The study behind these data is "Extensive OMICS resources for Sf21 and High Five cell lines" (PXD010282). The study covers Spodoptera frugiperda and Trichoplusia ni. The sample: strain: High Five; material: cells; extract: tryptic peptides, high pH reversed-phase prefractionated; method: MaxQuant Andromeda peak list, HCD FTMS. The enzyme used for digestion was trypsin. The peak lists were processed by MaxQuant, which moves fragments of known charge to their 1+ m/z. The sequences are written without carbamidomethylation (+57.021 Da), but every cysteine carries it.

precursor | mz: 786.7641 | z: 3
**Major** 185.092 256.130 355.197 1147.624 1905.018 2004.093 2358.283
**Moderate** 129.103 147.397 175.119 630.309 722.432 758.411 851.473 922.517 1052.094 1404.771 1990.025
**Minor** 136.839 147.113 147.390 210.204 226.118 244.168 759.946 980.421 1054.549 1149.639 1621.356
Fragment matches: y1 +R 175.119, y6 722.432, y7 +E 851.473, y8 +A 922.517, y10 +PQ 1147.624, y12 +EK 1404.771, y17 1905.018, y18 +V 2004.093, y19 2+ +V 1052.094, b2 +(ac)-AA 185.092, b3 +A 256.130, b4 +V 355.197, precursor 2358.283, PQ internal 226.118
Matches: {"(ac)-AAAVVSGKDIEKPQAEISPIHR": 0.90}
Molecular formula: C103H172N30O33 | Monoisotopic mass: 2357.2703 Da | Precursor mass error: +0.1 ppm | Cleavages seen: 10 of 21 | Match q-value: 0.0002 | Order not fixed by the main ion series: A1-A2, S6-I10, E11-K12, P13-Q14, I17-H21